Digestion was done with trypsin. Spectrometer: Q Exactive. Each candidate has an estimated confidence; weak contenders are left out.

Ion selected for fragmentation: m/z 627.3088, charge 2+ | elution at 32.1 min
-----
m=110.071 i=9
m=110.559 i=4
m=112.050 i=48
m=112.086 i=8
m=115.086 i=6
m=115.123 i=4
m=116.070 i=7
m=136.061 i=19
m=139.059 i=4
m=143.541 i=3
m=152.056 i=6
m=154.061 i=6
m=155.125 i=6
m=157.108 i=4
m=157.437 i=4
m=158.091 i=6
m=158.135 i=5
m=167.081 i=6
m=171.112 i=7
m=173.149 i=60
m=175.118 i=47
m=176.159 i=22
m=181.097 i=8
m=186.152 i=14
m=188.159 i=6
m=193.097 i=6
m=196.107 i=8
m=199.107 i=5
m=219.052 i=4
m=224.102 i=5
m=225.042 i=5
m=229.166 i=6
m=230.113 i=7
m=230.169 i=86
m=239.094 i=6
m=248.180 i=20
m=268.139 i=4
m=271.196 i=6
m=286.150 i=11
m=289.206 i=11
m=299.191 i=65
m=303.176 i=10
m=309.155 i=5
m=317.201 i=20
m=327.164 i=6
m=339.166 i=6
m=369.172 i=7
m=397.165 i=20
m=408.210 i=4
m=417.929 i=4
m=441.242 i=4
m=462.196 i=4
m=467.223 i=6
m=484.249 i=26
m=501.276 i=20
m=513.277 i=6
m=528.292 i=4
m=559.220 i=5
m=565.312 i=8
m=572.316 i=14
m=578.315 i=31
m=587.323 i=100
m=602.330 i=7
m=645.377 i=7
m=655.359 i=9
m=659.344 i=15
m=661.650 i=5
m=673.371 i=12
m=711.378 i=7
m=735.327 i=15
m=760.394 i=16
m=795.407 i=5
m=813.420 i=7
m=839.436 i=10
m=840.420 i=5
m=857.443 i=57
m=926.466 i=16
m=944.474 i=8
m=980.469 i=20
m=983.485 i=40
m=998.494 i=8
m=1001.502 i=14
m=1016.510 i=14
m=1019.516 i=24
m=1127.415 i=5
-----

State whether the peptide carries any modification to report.
Yes. To report: a TMT 6/10/11-plex tag on the N-terminus and phosphorylation on S1.

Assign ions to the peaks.
y1 +R	175.118
y2 +Q	303.176
y4 +PT	501.276
y5 +A	572.316
y6 +S	659.344
y7 +T	760.394
y8 +P	857.443
b1 +[+229.1629]-S[+79.9663]	397.165
y1-H2O	157.108
y1-NH3	158.091
y2-NH3	286.150
y4-NH3	484.249
y8-H2O	839.436
y8-NH3	840.420
b5-H3PO4	655.359
b5-H2O	735.327
a1	369.172
p-H3PO4^2+	578.315
int. PTQ-H2O	309.155
int. PTQ	327.164
Imm-R-NH3	112.086
intact tag	230.169

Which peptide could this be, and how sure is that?
[+229.1629]-S[+79.9663]PTSAPTQR - 0.99

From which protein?
Tensin-2 (TNS2, Q63HR2), residues 931 to 939.